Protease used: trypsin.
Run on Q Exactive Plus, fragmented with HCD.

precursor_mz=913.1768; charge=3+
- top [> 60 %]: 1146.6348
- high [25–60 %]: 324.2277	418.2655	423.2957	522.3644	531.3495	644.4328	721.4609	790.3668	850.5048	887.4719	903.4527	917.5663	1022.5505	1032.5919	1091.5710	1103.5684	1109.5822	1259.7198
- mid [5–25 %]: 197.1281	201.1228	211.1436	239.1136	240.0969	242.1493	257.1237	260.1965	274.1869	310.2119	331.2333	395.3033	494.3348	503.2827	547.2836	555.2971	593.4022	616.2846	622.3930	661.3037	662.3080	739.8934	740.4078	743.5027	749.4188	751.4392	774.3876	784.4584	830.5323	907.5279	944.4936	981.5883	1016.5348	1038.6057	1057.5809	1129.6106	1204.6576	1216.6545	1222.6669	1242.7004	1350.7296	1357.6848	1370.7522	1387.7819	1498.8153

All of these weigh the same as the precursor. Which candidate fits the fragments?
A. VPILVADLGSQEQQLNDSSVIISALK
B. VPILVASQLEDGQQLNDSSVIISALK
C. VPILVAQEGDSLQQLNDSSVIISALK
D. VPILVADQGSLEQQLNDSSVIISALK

Option C. Series b and y, matched ions: 19 for A, 19 for B, 24 for C and 19 for D.

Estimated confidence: strong
Marked peaks:
197.13,b2
201.12,y4-NH3++
211.14,int PI
242.15,int LQ
257.12,int QQ
260.20,y2
310.21,b3
324.23,int PIL
331.23,y3
395.30,a4
418.27,y4
423.30,b4
494.33,int PILVA
522.36,b5
531.35,y5
593.40,b6
622.39,int PILVAQ
644.43,y6
721.46,b7
743.50,y7
749.42,y14-H2O++
830.53,y8
850.50,b8
907.53,b9
917.57,y9
1022.55,b10
1032.59,y10
1091.57,b11-H2O
1109.58,b11
1129.61,y11-NH3
1146.63,y11
1204.66,b12-H2O
1222.67,b12
1242.70,y12-NH3
1259.72,y12
1350.73,b13
1370.75,y13-NH3
1387.78,y13
1498.82,y14-NH3
Probably mixed in: RNDFQLIGIQDGYLSLLQDSGEVR/3 at m/z 912.80, with y2 274.19, y5 547.28, b5 661.30, y6 662.31, b6 774.39, y7 790.37, b7 887.47, y8 903.45, b8 944.49, y9 1016.53, b9 1057.58, y10 1103.57, y11 1216.65, b12 1357.68